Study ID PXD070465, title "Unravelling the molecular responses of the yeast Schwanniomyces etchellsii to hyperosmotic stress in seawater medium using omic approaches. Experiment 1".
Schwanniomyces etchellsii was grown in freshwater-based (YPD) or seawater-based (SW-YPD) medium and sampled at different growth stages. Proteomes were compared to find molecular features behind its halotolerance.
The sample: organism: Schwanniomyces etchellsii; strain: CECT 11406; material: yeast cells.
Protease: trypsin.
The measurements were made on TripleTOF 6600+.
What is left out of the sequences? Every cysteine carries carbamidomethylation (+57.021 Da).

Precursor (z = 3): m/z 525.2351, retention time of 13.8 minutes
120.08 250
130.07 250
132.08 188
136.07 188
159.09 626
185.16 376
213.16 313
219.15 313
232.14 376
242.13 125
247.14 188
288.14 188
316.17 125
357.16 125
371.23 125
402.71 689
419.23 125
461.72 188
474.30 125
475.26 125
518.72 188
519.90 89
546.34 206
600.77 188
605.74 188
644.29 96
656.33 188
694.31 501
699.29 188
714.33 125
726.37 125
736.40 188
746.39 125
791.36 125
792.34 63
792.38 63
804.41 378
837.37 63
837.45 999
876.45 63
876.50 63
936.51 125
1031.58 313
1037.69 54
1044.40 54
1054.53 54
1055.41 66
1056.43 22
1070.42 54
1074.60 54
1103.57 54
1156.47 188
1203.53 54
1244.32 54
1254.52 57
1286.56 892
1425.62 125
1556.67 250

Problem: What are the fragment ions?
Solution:
* 159.09 = imm(W)
* 232.14 = y2
* 288.14 = b2
* 316.17 = y6++
* 357.16 = b3-H2O
* 461.72 = y8++
* 475.26 = y4
* 605.74 = b10-NH3++
* 694.31 = y12++
* 1286.56 = y11

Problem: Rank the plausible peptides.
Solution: WTSYNMCGVKDGR
Estimated probability: 0.99